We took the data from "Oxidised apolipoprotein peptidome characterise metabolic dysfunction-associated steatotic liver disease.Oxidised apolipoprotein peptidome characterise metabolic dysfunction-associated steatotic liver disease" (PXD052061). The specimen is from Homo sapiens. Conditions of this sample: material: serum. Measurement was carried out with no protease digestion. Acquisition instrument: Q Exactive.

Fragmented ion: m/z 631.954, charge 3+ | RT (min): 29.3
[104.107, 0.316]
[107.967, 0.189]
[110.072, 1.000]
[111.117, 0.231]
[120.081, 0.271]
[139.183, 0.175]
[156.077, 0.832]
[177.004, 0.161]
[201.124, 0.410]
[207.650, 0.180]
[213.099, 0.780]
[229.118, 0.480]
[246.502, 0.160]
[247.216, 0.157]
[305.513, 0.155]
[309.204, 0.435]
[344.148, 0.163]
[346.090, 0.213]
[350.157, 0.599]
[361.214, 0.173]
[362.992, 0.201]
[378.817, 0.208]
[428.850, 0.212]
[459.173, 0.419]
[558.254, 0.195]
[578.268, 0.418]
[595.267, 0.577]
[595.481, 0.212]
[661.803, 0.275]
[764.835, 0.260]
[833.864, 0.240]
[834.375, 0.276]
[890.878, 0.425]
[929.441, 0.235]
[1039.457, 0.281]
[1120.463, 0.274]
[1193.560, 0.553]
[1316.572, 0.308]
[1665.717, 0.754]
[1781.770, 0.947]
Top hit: LDDDLEHQGGHVLDHGH
Confidence: 99%
Calculated monoisotopic mass: 1892.8402 Da
Share of listed intensity explained: 55%
Backbone bonds with an ion: 10 of 16
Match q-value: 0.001
Species: Homo sapiens
Order taken from the database: H7-V12, L13-D14
Annotation: imm H = 110.072, y1 = 156.077, y2 = 213.099, y15 = 1665.717, y3 = 350.157, y11 = 1193.560, b2 = 229.118, y16^2 = 890.878, b4 = 459.173, y5 = 578.268, a2 = 201.124, b12 = 1316.572, y10-NH3 = 1039.457, y12^2 = 661.803, int(DDD) = 346.090, b3 = 344.148